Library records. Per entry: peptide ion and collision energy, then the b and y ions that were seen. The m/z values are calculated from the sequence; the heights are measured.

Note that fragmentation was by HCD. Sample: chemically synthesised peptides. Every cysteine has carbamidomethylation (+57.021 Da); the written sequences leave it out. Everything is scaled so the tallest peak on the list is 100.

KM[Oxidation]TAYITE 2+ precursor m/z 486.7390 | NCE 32
> 148.0604(83%) y1
> 249.1081(100%) y2
> 276.1376(7%) b2
> 377.1853(3%) b3
> 413.2124(4%) b7++
> 448.2224(11%) b4
> 611.2858(57%) b5
> 724.3698(47%) b6
> 825.4175(6%) b7

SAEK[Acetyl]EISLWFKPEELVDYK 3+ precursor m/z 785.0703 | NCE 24
> 147.1128(3%) y1
> 159.0764(31%) b2
> 288.1190(12%) b3
> 310.1761(28%) y2
> 425.2031(5%) y3
> 458.2245(18%) b4
> 496.7504(6%) y8++
> 524.2715(5%) y4
> 560.7979(9%) y9++
> 587.2672(16%) b5
> 634.3321(10%) y10++
> 637.3555(2%) y5
> 700.3512(9%) b6
> 727.3718(28%) y11++
> 766.3981(2%) y6
> 783.9138(16%) y12++
> 787.3832(2%) b7
> 827.4298(64%) y13++
> 883.9718(61%) y14++
> 900.4673(3%) b8
> 948.4931(100%) y15++
> 992.4935(41%) y8
> 1033.5459(60%) y16++
> 1086.5466(4%) b9
> 1098.0671(49%) y17++
> 1120.5885(8%) y9
> 1133.5857(2%) y18++
> 1233.6150(3%) b10
> 1267.6569(5%) y10
> 1453.7362(4%) y11

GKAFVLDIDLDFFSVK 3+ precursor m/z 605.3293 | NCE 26
> 147.1128(8%) y1
> 186.1237(8%) b2
> 246.1812(6%) y2
> 314.1787(2%) y5++
> 333.2133(13%) y3
> 366.2080(10%) b7++
> 404.2292(8%) b4
> 422.7500(2%) b8++
> 428.2342(9%) y7++
> 480.2816(19%) y4
> 503.2976(32%) b5
> 542.2897(6%) y9++
> 616.3817(22%) b6
> 627.3501(42%) y5
> 731.4086(91%) b7
> 742.3770(100%) y6
> 844.4927(17%) b8
> 855.4611(52%) y7
> 959.5197(50%) b9
> 970.4880(92%) y8
> 1072.6038(2%) b10
> 1083.5721(9%) y9
> 1187.6306(2%) b11
> 1198.5990(9%) y10

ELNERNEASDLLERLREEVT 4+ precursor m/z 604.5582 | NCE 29
> 120.0655(4%) y1
> 243.1339(3%) b2
> 451.7563(2%) y7++
> 516.2776(2%) y8++
> 572.8196(9%) y9++
> 629.3617(20%) y10++
> 644.0045(17%) y16+++
> 686.8752(26%) y11++
> 687.0187(18%) y17+++
> 725.0330(84%) y18+++
> 730.3912(100%) y12++
> 762.7277(10%) y19+++
> 765.9097(39%) y13++
> 830.4310(4%) y14++
> 887.4525(3%) y15++

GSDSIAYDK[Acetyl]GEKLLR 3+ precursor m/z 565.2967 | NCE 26
> 145.0608(6%) b2
> 175.1190(3%) y1
> 260.0877(3%) b3
> 288.2030(1%) y2
> 347.1198(8%) b4
> 401.2871(1%) y3
> 443.2794(7%) y7++
> 460.2038(3%) b5
> 500.7929(8%) y8++
> 529.3820(2%) y4
> 582.3246(26%) y9++
> 617.8431(100%) y10++
> 674.3852(23%) y11++
> 715.4461(4%) y6
> 717.9012(20%) y12++
> 775.4147(16%) y13++
> 885.5516(2%) y7
> 1000.5786(3%) y8
> 1163.6418(1%) y9

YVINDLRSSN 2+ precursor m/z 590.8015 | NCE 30
> 133.0608(6%) y1
> 263.1390(54%) b2
> 376.2231(4%) b3
> 459.7356(6%) y8++
> 463.2259(8%) y4
> 576.3100(24%) y5
> 691.3369(22%) y6
> 805.3799(61%) y7
> 874.4781(2%) b7
> 918.4639(100%) y8
> 961.5101(3%) b8
> 1017.5323(9%) y9

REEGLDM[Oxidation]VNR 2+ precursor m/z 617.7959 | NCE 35
> 175.1190(39%) y1
> 286.1510(8%) b2
> 289.1619(3%) y2
> 388.2303(6%) y3
> 415.1936(17%) b3
> 424.1844(6%) b7++
> 535.2657(17%) y4
> 585.2991(11%) b5
> 700.3260(100%) b6
> 820.3982(3%) y7
> 847.3615(11%) b7
> 946.4299(3%) b8
> 1060.4728(6%) b9
> 1078.4834(6%) y9